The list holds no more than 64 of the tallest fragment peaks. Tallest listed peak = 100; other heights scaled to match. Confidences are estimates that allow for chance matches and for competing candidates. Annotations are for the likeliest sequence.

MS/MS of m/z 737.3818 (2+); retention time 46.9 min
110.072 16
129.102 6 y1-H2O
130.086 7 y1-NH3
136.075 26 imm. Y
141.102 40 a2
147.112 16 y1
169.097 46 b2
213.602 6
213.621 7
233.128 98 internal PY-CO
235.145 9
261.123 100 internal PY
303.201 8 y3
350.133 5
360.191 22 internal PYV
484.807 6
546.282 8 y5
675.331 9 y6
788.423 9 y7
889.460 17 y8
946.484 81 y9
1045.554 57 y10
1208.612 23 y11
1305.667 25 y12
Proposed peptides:
1) PAPYVGTLENEGVK (prob. 99%)
Formula: C66H104N16O22; Precursor error: -1.4 ppm; Bond coverage: 10 of 13; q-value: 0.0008; Precursor neutral mass: 1472.749 Da

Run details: Organism of origin: Microbacterium sp. Sample details: strain: HG3. Protease: trypsin. Spectrometer: Q Exactive HF.